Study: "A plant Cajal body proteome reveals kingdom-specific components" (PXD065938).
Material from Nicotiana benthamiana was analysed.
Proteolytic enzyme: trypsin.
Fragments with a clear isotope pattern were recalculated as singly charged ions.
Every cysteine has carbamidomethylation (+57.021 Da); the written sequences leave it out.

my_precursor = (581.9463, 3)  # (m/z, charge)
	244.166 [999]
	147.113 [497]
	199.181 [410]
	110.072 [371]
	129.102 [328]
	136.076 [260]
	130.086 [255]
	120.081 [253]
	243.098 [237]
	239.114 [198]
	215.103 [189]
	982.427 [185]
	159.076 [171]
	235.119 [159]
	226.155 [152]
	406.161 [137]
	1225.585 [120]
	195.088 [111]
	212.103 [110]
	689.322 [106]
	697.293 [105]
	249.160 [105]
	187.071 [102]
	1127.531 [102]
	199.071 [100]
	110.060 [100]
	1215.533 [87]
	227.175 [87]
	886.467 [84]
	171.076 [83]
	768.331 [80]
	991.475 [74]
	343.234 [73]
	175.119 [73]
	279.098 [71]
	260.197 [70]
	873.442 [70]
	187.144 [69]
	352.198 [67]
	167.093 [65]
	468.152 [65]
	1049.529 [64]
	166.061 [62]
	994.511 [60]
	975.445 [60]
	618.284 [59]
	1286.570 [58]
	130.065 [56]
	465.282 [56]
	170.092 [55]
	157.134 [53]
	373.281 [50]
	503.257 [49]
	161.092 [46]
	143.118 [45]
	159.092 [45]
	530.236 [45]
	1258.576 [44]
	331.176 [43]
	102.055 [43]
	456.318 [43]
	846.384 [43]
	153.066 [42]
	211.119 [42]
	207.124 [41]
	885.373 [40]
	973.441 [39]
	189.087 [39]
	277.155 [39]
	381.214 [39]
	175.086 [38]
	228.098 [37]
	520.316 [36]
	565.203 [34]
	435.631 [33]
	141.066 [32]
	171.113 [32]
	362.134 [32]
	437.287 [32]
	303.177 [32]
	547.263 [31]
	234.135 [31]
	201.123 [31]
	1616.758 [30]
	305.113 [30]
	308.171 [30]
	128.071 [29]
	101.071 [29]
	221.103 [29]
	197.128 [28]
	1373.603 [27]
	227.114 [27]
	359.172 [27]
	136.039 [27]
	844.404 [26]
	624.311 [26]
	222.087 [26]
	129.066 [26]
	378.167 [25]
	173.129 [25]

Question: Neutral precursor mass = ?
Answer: In daltons, 1742.817, from (m/z − 1.00728) × 3.

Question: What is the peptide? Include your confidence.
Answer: [+26.0157]-TDYLPHFEADAVDPK (very likely, 85%)

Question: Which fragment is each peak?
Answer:
- y(1), 147.113
- y(2), 244.166
- y(8), 844.404
- y(9), 991.475
- y(11), 1225.585
- y(14), 1616.758
- b(1), 128.071
- b(2), 243.098
- b(3), 406.161
- b(10), 1215.533
- b(11), 1286.570
- y(1)-18, 129.102
- y(1)-17, 130.086
- y(2)-18, 226.155
- a(2), 215.103
- a(3), 378.167
- a(11), 1258.576
- int(PHFEAD), 697.293
- Imm-E, 102.055
- Imm-H, 110.072
- Imm-F, 120.081
- Imm-Y, 136.076